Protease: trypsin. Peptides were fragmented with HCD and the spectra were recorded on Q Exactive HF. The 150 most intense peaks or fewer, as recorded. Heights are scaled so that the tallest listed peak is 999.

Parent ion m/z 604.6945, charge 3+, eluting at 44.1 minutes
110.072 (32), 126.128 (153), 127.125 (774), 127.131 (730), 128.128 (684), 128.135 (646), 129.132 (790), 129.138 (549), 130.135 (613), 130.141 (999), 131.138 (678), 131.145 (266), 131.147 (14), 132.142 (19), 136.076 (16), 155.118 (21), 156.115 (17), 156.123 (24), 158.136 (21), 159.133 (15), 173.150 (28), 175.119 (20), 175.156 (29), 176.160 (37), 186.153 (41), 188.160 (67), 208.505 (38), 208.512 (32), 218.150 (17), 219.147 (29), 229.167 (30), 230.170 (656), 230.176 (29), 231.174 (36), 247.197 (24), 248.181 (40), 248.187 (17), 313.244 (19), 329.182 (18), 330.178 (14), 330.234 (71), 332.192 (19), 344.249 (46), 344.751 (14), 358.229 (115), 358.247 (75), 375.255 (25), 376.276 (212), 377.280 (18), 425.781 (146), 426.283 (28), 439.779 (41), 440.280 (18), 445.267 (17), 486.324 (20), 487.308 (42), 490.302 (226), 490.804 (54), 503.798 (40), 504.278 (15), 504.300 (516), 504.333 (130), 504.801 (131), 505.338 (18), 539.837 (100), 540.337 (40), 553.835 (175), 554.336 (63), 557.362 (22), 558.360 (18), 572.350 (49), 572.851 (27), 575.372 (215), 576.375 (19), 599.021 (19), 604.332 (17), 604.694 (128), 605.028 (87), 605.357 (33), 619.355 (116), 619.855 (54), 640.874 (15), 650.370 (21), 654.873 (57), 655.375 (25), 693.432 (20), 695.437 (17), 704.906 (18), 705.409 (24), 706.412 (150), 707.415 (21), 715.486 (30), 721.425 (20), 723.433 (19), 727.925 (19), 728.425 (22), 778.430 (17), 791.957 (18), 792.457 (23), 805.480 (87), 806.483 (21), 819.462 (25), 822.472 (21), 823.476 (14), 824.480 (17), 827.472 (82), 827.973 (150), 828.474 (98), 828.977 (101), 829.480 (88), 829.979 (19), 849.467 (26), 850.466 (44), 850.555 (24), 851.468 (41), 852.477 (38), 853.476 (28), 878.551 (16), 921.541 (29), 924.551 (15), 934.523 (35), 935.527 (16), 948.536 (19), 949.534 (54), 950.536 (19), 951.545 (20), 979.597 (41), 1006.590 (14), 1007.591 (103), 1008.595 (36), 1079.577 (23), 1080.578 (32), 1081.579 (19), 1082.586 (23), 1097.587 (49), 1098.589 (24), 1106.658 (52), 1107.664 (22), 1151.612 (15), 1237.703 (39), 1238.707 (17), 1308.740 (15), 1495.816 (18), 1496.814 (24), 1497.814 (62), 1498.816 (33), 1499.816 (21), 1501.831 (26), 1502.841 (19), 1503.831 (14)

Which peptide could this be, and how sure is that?
[TMT6plex]-QK[TMT6plex]YEVMAQK[TMT6plex]
Match confidence: 0.99

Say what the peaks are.
126.128 -> reporter; 127.125 -> reporter; 127.131 -> reporter; 128.128 -> reporter; 128.135 -> reporter; 129.132 -> reporter; 129.138 -> reporter; 130.135 -> reporter; 130.141 -> reporter; 131.138 -> reporter; 131.145 -> reporter; 131.147 -> reporter; 132.142 -> reporter 13C; 136.076 -> Imm-Y; 230.170 -> cleaved tag; 231.174 -> cleaved tag 13C; 330.234 -> a1; 358.229 -> b1; 358.247 -> b2^2; 376.276 -> y1; 377.280 -> y1 13C; 439.779 -> b3^2; 440.280 -> b3^2 13C; 486.324 -> y2-H2O; 487.308 -> y2-NH3; 504.300 -> b4^2; 504.333 -> y2; 504.801 -> b4^2 13C; 505.338 -> y2 13C; 553.835 -> b5^2; 554.336 -> b5^2 13C; 557.362 -> y3-H2O; 575.372 -> y3; 576.375 -> y3 13C; 599.021 -> p-NH3^3; 604.694 -> p^3; 605.028 -> p^3 13C; 605.357 -> p^3 13C2; 619.355 -> b6^2; 619.855 -> b6^2 13C; 650.370 -> internal K[TMT6plex]YE; 654.873 -> b7^2; 655.375 -> b7^2 13C; 706.412 -> y4; 707.415 -> y4 13C; 715.486 -> b2; 727.925 -> y8^2; 728.425 -> y8^2 13C; 805.480 -> y5; 806.483 -> y5 13C; 850.555 -> a3; 878.551 -> b3; 934.523 -> y6; 935.527 -> y6 13C; 979.597 -> a4; 1007.591 -> b4; 1008.595 -> b4 13C; 1079.577 -> y7-H2O; 1097.587 -> y7; 1098.589 -> y7 13C; 1106.658 -> b5; 1107.664 -> b5 13C; 1237.703 -> b6; 1238.707 -> b6 13C; 1308.740 -> b7

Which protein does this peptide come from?
Keratin, type I cytoskeletal 20 (KRT20, P35900), residues 244 to 252.

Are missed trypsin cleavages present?
n = 1; after K2.